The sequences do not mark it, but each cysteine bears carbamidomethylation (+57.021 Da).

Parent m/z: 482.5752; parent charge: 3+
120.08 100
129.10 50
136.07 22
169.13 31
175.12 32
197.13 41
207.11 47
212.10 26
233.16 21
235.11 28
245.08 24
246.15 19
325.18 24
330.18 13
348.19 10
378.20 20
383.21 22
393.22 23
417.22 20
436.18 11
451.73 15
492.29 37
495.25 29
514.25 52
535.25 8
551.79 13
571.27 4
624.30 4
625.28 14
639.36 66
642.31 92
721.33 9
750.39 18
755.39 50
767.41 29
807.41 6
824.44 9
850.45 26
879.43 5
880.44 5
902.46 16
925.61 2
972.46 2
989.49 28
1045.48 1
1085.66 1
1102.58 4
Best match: EDVLSFIQMHRA, 99%
Explained intensity: 53%; Order not fixed by the main ion series: E1-D2, R11-A12
Matched peaks:
246.15,y2
383.21,y3
514.25,y4
642.31,y5
755.39,y6
378.20,y6++
902.46,y7
451.73,y7++
989.49,y8
495.25,y8++
1102.58,y9
551.79,y9++
245.08,b2
625.28,y5-NH3
972.46,y8-NH3
207.11,int SF-CO
235.11,int SF
330.18,int LSF-H2O
348.19,int LSF
120.08,imm(F)

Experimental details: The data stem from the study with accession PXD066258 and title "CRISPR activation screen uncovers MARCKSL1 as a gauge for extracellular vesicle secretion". Organism: Homo sapiens. The study asks how cells balance plasma membrane budding and late endosome fusion in extracellular vesicle release, following up a CRISPRa screen that identified MARCKSL1 as a regulator of CD63 surface display. These runs are gel bands from TurboID proximity biotinylation pull-downs used to find MARCKSL1 interaction partners in human cells. The protease used was trypsin. Fragmentation was done with HCD.